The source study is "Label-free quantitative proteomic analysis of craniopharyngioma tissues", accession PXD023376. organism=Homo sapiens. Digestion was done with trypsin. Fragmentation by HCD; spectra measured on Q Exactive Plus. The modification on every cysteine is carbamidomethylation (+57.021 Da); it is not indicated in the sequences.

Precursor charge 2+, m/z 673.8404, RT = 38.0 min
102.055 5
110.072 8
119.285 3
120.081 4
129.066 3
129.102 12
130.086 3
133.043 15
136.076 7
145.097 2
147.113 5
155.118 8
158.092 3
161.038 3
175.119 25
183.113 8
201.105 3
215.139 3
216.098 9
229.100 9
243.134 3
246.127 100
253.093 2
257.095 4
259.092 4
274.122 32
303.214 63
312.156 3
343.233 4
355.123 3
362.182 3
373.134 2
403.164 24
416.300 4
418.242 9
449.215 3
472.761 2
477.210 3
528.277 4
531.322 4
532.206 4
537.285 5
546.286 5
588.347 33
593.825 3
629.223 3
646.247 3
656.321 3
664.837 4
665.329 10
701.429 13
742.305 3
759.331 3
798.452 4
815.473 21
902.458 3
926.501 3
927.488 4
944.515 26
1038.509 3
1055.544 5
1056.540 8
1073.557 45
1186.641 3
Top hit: CLEENLGIDKR
Match probability: 99%
Alternative assignments: -
Modified residues: only the fixed ones; Elemental formula: C55H95N17O20S; Calculated monoisotopic mass: 1345.6660 Da; Intensity explained: 80%; Cleavages seen: 10 of 10; Protein: Excitatory amino acid transporter 2 (SLC1A2, P43004); Position in protein: 374-384; Observed mass: 1345.666 Da; Order not shown by the fragments: none
Peak identities: y1 175.119, y2 303.214, y3 418.242, y4 531.322, y5 588.347, y6 701.429, y7 815.473, y8 944.515, y8^2+ 472.761, y9 1073.557, y9^2+ 537.285, y10 1186.641, y10^2+ 593.825, b2 274.122, b3 403.164, b4 532.206, b5 646.247, b6 759.331, y1-NH3 158.092, y7-NH3 798.452, y8-H2O 926.501, y8-NH3 927.488, y9-H2O 1055.544, y9-NH3 1056.540, y9-H2O^2+ 528.277, b5-NH3 629.223, b6-NH3 742.305, a1 133.043, a2 246.127, p-H2O^2+ 664.837, p-NH3^2+ 665.329, internal-LE-CO 215.139, internal-LE 243.134, internal-EE 259.092, internal-EEN-H2O 355.123, internal-EEN 373.134, imm(E) 102.055